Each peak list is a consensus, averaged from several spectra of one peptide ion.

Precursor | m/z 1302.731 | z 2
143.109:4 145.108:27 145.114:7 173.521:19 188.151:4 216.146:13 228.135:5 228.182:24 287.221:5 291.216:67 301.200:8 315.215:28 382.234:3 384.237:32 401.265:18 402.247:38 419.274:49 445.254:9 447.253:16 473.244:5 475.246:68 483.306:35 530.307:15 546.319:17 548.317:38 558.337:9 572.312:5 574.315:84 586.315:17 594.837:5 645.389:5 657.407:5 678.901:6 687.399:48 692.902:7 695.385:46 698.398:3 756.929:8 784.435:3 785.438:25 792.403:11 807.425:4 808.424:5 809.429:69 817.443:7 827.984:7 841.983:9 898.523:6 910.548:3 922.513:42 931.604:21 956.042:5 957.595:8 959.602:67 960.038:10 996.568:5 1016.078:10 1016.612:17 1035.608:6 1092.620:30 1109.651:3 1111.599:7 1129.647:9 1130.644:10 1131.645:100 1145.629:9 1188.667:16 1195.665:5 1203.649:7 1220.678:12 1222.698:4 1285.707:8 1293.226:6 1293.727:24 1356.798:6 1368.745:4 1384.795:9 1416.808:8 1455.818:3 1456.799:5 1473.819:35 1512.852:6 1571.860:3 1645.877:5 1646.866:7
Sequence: (+144.10)-AVC(+57.02)VLK(+144.10)GDGPVQGIINFEQK(+144.10) [very strong, 99%]
Modifications: an iTRAQ 4-plex tag on the N-terminus, carbamidomethylation on C3, an iTRAQ 4-plex tag on K6 and an iTRAQ 4-plex tag on K20
Molecular formula: C108[13C]9H194N29[15N]3O32S
Calculated monoisotopic mass: 2603.4471 Da
Cleavages seen: 18 of 19
Order taken from the database: P10-V11
Fragment assignments:
ion	m/z
cleaved tag	145.108
a1	188.151
b1	216.146
internal VQ	228.135
a2	287.221
y1	291.216
b2	315.215
y2-H2O	401.265
y2-NH3	402.247
y2	419.274
internal K(+144.10)GD	445.254
a3	447.253
b3	475.246
y3-H2O	530.307
a4	546.319
y3	548.317
internal LK(+144.10)GD	558.337
b4	574.315
internal C(+57.02)VLK(+144.10)	645.389
b5	687.399
b11²⁺	692.902
y4	695.385
b12²⁺	756.929
b13²⁺	785.438
y5-NH3	792.403
y5	809.429
b14²⁺	841.983
b15²⁺	898.523
y6	922.513
a6	931.604
b6	959.602
y16²⁺	1016.078
b7	1016.612
y8	1092.620
b8	1131.645
y18²⁺	1145.629
b9	1188.667
y9-NH3	1203.649
y9	1220.678
precursor-H2O²⁺	1293.727
a11	1356.798
b11	1384.795
y11	1416.808
y12-H2O	1455.818
y12-NH3	1456.799
y12	1473.819
b12	1512.852
y14	1645.877
y14+i	1646.866

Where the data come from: Sample species: Plasmodium falciparum. Fragmented using HCD.